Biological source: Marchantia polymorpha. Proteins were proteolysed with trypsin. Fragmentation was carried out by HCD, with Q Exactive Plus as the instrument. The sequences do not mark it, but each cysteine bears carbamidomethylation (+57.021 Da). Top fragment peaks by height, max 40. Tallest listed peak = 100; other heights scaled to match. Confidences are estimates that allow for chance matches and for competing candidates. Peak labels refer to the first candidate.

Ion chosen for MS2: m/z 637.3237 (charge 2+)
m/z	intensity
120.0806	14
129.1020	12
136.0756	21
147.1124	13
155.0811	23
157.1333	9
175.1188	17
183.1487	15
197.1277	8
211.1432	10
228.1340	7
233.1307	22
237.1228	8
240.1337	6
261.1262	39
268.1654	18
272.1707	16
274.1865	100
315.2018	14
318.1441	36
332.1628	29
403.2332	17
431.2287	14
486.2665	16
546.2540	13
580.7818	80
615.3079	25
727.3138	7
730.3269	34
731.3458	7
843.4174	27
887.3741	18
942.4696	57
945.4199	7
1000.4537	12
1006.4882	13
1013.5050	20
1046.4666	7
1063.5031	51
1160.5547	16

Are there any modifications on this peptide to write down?
No, there is none to report.

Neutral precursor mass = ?
Subtract 1.00728 from the m/z and multiply the result by 2: 1272.633 Da.

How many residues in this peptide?
11 residues.

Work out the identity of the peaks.
274.1865 is y2; 580.7818 is y10 2+; 1063.5031 is y9; 318.1441 is int(PGY); 730.3269 is y6; 843.4174 is y7; 615.3079 is y5; 155.0811 is int(PG); 136.0756 is Y immonium; 268.1654 is b3; 403.2332 is a4; 175.1188 is y1; 1160.5547 is y10; 486.2665 is y4; 183.1487 is a2; 431.2287 is b4; 546.2540 is int(PGYLD); 1006.4882 is y8; 1000.4537 is b9; 211.1432 is b2; 1046.4666 is y9-NH3

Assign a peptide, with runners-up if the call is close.
#1 IPGYLDEPDVR - almost certain

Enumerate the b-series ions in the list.
b2, b3, b4 and b9.

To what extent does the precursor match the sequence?
Theoretical m/z 637.3248; mass error -1.7 ppm.

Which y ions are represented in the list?
y1, y2, y4, y5, y6, y7, y8, y9 and y10.

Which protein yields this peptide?
Glucose-6-phosphate 1-dehydrogenase (Mp_7g18890, A0AAF6C188), residues 464 to 474 (other genes whose proteins hold it: 1).